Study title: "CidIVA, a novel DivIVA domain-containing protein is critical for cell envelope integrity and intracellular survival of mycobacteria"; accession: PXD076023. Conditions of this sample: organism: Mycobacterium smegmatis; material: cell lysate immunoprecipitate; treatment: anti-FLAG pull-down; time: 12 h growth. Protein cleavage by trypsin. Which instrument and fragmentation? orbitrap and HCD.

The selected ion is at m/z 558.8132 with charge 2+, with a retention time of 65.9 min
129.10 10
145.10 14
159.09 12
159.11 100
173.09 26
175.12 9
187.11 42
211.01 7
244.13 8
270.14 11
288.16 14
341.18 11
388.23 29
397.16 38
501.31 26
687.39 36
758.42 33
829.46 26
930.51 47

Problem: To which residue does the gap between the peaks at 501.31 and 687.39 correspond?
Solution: The spacing of 186.08 matches tryptophan (W), whose residue mass is 186.08.

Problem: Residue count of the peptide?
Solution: Its length is 11 residues.

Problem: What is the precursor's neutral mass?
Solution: 1115.612 Da, the result of (m/z minus 1.00728) times 2.

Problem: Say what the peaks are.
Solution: 159.11 is a2, 930.51 is y9, 187.11 is b2, 687.39 is y6, 758.42 is y7, 388.23 is y4, 829.46 is y8, 173.09 is int TA, 501.31 is y5, 145.10 is int TA-CO, 288.16 is b3, 159.09 is W immonium, 270.14 is b3-H2O, 341.18 is b4-H2O, 175.12 is y1, 244.13 is int TAA

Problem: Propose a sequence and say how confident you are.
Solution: SVTAAWLAAAR
Assignment confidence: 99%

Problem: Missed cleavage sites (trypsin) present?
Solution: Missed cleavages: none.

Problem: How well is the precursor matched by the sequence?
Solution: Calculation gives m/z 558.8116, hence an error of +2.8 ppm.